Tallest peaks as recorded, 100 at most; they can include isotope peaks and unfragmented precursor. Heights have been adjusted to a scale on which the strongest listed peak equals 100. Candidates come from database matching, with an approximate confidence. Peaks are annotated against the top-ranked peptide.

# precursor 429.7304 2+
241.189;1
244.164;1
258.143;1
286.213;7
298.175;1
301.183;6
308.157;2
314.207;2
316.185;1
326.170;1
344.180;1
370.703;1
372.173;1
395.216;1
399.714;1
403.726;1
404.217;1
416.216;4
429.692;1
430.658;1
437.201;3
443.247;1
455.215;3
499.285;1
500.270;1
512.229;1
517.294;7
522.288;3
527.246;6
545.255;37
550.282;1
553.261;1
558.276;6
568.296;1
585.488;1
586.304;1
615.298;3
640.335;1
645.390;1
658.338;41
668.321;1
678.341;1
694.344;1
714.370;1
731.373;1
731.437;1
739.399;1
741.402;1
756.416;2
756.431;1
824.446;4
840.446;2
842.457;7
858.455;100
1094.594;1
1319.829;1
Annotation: [(244.164, "y2"), (286.213, "a2"), (301.183, "y3"), (308.157, "b5 2+"), (314.207, "b2"), (416.216, "y4"), (443.247, "b3"), (527.246, "y5-H2O"), (545.255, "y5"), (558.276, "b4"), (615.298, "b5"), (640.335, "y6-H2O"), (658.338, "y6"), (694.344, "b6-H2O"), (858.455, "parent")]
Suggested sequence: K[Lactyl]LEDGPK (75%); none of these (25%)
Neutral mass: 857.446 Da

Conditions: The sample was prepared from Mus musculus. Proteins were proteolysed with trypsin. The mass spectrometer used for acquisition was timsTOF Pro. These are deconvoluted peaks, so an ion of higher charge, the precursor included, can appear at its 1+ m/z.